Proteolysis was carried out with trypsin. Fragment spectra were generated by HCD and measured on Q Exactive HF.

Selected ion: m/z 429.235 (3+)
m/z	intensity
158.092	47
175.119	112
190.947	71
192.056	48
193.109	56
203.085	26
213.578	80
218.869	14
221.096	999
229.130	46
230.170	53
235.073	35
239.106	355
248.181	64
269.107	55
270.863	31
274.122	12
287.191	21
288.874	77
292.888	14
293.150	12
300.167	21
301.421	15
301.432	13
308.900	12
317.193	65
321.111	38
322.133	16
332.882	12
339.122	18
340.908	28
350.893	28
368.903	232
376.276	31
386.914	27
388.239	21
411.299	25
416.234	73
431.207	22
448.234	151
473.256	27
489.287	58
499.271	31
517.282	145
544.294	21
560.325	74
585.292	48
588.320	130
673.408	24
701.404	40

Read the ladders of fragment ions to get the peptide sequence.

The precursor at m/z 429.235 with charge 3+ has a neutral mass of 1284.683 Da.

y ions read from the C-terminal end; the starting point is water plus a proton (19.018):
y1 175.119: +156.101 = R
y3 317.193: +142.074 = possibly A + A
y4 448.234: +131.041 = M
y5 585.292: +137.058 = H
Gap between the last y ion and the whole peptide (MH+): 700.40 = a gap of unknown composition

For the b series, read from the N-terminus and start from a proton (1.007):
b1 287.191: +286.184 = G with the terminal +229.16
b2 416.234: +129.043 = E
b3 517.282: +101.048 = T
b4 588.320: +71.038 = A
b5 701.404: +113.084 = L/I

So far the sequence reads [TMT6plex]-GETALHM[142.074]R, with masses in place of the unread parts. Read L as L or I.

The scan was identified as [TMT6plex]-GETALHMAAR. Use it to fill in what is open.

142.074: AA, 142.074 by calculation
Peptide mass: 1284.681 Da (calculated).

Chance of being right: 99%
Fragment ions:
ion	m/z
y_1	175.119
y_3	317.193
y_4	448.234
y_5	585.292
y_5^2+	293.150
b_1	287.191
b_2	416.234
b_3	517.282
b_4	588.320
b_5	701.404
y_1-17	158.092
y_2-17	229.130
y_3-17	300.167
y_4-17	431.207
b_3-18	499.271
a_2	388.239
a_3	489.287
a_4	560.325
a_5	673.408
MAA internal	274.122
tag ion	230.170